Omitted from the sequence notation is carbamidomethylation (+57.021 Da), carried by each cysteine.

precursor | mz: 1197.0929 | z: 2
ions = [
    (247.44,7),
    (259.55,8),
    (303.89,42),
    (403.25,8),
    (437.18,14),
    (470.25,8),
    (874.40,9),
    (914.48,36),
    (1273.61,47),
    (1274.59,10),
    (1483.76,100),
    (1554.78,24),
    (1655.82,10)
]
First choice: SYWLSTTAPLPMMPVAEEEIK
Match confidence: high, 90%
Calculated mass: 2392.1695 Da; Explained intensity: 71%; Bonds covered: 6 of 20; From protein: Collagen alpha-2(IV) chain (Col4a2, P08122); Organism: Mus musculus; Precursor neutral mass: 2392.171 Da; Residues the ladder does not order: S1-W3, L4-T6, P9-L10, P11-M13, P14-K21
Identified fragments: {"437.18": "b3", "914.48": "y8", "1273.61": "y11", "1483.76": "y13", "1554.78": "y14", "1655.82": "y15"}

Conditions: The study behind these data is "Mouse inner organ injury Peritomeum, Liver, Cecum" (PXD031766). The sample was prepared from Mus musculus. Experimental condition: strain: C57BL/6J; genotype: wild type; material: peritoneum; site: distant wound; treatment: surface matrix labeling with NHS-biotin and distant injury; time: 24 hours post injury; extract: streptavidin pulldown of biotin-labeled matrix. The peptides come from proteins digested with trypsin. Spectra were acquired by HCD fragmentation; the instrument was Q Exactive HF.